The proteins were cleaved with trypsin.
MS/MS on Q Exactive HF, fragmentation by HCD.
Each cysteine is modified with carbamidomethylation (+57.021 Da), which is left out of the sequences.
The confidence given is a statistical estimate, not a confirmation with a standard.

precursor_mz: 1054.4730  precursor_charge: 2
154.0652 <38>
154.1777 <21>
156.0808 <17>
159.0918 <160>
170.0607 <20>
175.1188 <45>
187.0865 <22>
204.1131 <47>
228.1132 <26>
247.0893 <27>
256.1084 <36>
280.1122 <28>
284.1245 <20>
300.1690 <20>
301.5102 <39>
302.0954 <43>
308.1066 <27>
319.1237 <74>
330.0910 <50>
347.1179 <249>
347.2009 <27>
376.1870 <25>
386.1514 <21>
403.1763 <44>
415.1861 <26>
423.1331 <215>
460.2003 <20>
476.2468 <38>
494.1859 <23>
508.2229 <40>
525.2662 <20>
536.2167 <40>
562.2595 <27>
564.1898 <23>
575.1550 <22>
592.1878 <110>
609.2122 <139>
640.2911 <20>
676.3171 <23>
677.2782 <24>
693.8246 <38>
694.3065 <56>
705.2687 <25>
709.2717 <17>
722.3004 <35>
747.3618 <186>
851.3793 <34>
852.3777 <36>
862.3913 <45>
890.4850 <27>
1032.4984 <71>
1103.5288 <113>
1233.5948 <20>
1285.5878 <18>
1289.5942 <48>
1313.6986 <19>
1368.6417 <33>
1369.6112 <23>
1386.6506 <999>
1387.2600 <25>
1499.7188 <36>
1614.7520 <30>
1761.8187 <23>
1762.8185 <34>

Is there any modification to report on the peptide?
The answer is no.

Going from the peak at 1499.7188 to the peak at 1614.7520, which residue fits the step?
A difference of 115.0332 is observed; it matches aspartate (D), residue mass 115.0269.

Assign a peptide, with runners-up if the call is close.
WCFDIPGEAGLDAAEETAR, confident, 99%

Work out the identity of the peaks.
{"159.0918": "imm(W)", "175.1188": "y1", "280.1122": "internal CF-CO", "284.1245": "internal PGE", "308.1066": "internal CF", "319.1237": "a2", "347.1179": "b2", "347.2009": "y3", "376.1870": "internal FDI", "423.1331": "internal CFD", "476.2468": "y4", "494.1859": "b3", "525.2662": "internal PGEAGL", "536.2167": "internal CFDI", "609.2122": "b4", "676.3171": "y6", "693.8246": "y14 2+", "722.3004": "b5", "747.3618": "y7", "862.3913": "y8", "1032.4984": "y10", "1103.5288": "y11", "1289.5942": "y13", "1368.6417": "y14-H2O", "1369.6112": "y14-NH3", "1386.6506": "y14", "1499.7188": "y15", "1614.7520": "y16", "1761.8187": "y17", "1762.8185": "y17 13C"}

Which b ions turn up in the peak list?
b2, b3, b4 and b5.

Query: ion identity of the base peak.
At m/z 1386.6506 the ion is y14, which denotes the last 14 residues (PGEAGLDAAEETAR), charge 1+.